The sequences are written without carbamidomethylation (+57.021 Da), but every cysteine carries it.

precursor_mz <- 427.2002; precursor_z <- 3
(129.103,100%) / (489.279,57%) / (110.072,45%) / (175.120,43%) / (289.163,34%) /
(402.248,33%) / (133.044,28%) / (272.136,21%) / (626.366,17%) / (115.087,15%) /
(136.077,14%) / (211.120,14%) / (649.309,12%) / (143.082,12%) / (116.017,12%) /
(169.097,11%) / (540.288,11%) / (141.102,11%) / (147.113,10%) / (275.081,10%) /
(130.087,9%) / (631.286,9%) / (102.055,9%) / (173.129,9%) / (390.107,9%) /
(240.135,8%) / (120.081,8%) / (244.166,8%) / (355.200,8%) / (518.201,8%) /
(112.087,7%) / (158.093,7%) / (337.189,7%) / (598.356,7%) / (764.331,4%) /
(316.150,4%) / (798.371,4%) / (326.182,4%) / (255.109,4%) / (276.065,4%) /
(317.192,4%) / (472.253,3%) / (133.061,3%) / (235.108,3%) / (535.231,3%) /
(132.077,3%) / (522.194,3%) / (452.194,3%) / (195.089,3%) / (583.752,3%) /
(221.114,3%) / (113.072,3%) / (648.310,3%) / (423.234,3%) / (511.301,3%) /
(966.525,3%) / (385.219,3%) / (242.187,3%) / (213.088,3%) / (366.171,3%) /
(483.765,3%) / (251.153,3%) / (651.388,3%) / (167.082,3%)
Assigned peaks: y1 +R (175.120), y2 +N (289.163), y3 +I (402.248), y4 +S (489.279), y5 +C (649.309), y6 +D (764.331), y10^2+ (583.752), b2 +LK (242.187), b6 (631.286), b6^2+ (316.150), y1-17 (158.093), y2-17 (272.136), y3-17 (385.219), y4-17 (472.253), b3-18^2+ (141.102), internal GGC (275.081), internal GGCD (390.107), imm(R-17) (112.087), imm(C(cam)) (133.044)
Assignment: LKGGCDCSINR 99%
Modifications: only the fixed ones | Elemental formula: C49H86N18O18S2 | Precursor mass error: -1.7 ppm | Bonds covered: 8 of 10 | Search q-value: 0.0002 | Measured neutral mass: 1278.579 Da

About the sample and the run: Sample: Neurospora crassa. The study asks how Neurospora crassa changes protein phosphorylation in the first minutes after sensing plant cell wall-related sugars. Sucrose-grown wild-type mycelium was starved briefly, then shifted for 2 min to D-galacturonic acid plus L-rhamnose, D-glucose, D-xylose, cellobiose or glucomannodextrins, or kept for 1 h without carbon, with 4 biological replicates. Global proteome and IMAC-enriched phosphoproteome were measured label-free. Conditions of this sample: strain: FGSC 2489; genotype: wild type; medium: Vogel's salts, pre-grown on 2% sucrose; treatment: cellobiose; dose: 0.5%; time: 2 minute. The sample was digested using trypsin. The instrument in this experiment was Q Exactive.